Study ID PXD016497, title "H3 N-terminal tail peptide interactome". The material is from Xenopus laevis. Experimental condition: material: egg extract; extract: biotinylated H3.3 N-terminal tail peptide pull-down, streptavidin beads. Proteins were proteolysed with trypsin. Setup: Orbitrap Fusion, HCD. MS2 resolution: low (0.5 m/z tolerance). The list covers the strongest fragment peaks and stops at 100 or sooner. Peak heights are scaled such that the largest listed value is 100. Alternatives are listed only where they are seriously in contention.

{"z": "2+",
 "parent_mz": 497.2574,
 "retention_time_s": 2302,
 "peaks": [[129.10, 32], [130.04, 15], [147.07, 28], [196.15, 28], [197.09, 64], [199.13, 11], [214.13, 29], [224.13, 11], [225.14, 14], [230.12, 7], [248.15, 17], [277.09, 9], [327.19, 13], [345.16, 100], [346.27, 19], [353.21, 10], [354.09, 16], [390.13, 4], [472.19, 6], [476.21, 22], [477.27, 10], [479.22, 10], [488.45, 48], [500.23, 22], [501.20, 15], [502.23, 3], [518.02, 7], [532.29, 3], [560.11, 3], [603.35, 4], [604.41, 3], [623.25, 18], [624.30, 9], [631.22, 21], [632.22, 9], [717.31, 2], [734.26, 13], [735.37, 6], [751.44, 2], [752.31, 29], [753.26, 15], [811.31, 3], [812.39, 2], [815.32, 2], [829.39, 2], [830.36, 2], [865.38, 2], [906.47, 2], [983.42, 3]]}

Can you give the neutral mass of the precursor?
Neutral mass: 992.500 Da; formula: (m/z − 1.00728) × 2.

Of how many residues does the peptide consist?
8 residues long.

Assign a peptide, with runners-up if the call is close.
QIEFMPTK
Estimated confidence: confident

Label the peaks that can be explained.
y1	147.07
y2	248.15
y3	345.16
y4	476.21
y5	623.25
y6	752.31
y7	865.38
y1-H2O	129.10
y2-H2O	230.12
y3-H2O	327.19
y6-H2O	734.26
b2-H2O	224.13
b2-NH3	225.14
b3-H2O	353.21
b3-NH3	354.09
b4-H2O	500.23
b5-H2O	631.22
b7-H2O	829.39
b7-NH3	830.36
a2	214.13
p-H2O++	488.45
y4 M+1	477.27
y5 M+1	624.30
y6 M+1	753.26

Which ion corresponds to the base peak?
The identity of the m/z 345.16 peak is y3: the last 3 residues (PTK), charge 1+.

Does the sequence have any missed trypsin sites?
Zero missed sites.

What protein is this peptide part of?
acetyl-CoA carboxylase (LOC108715603, A0A1L8HZX3), residues 2001 to 2008.